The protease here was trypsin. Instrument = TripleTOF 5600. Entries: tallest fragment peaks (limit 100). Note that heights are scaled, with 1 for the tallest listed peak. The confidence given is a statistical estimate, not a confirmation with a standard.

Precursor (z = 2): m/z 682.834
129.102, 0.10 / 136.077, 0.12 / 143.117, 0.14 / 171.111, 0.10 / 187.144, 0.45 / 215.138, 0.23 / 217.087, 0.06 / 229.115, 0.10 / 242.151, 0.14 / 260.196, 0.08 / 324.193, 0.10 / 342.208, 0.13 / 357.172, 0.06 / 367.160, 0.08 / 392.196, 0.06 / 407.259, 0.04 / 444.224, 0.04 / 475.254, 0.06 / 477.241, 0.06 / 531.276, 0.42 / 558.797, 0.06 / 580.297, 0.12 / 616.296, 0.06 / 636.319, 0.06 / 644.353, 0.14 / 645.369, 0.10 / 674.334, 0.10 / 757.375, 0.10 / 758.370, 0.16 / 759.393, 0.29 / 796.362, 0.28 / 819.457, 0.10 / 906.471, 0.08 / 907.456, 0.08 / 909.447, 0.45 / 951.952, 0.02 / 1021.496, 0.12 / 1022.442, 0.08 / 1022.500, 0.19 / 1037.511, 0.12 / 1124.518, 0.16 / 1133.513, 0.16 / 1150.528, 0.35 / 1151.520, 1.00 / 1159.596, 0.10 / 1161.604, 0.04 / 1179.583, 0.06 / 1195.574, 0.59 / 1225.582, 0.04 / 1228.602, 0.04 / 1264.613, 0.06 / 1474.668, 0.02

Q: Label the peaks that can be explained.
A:
y5	531.276
y6	644.353
y7	759.393
y8	906.471
y9	1021.496
y10	1150.528
b2	215.138
y1-H2O	129.102
y10-NH3	1133.513
a2	187.144

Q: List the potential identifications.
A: TLEDFDLGPTEK
Confidence in the match: 99%

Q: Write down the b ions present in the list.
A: b2.

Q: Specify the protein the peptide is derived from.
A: Citramalyl-CoA lyase, mitochondrial (A0A480Y411), residues 94 to 105; it is shared, with other genes numbering 12.

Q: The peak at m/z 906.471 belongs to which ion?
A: The ion y8 accounts for m/z 906.471: the last 8 residues (FDLGPTEK), charge 1+.